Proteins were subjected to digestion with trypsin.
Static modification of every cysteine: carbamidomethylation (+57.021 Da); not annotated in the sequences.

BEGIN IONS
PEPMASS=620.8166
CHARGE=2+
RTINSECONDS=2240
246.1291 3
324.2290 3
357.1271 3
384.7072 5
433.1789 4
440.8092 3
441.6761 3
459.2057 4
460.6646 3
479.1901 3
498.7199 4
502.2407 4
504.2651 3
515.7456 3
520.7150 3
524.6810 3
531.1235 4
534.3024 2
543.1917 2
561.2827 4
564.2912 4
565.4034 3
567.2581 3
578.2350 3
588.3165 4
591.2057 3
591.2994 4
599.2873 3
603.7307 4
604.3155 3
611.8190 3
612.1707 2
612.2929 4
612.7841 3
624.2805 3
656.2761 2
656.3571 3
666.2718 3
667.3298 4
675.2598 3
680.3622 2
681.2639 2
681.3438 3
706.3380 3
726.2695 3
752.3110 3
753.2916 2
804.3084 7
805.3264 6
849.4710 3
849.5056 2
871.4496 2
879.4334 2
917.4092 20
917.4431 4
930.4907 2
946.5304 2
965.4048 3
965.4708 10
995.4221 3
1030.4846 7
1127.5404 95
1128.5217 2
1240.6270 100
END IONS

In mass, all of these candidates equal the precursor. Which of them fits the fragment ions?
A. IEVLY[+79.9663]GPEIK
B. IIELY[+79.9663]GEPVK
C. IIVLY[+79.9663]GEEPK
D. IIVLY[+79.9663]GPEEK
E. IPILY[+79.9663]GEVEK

Option E, IPILY[+79.9663]GEVEK. b and y ion matches: 1 for A, 1 for B, 1 for C, 2 for D and 10 for E.

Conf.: very high, 99%
Marked peaks:
1240.6270 → precursor
1127.5404 → y9
917.4092 → y7
965.4708 → b8
1030.4846 → y8
804.3084 → y6
561.2827 → y5
459.2057 → y7^2
612.2929 → precursor-NH3^2
515.7456 → y8^2
567.2581 → PILY[+79.9663] internal
324.2290 → b3
504.2651 → y4
611.8190 → precursor-H2O^2
624.2805 → PILY[+79.9663]G internal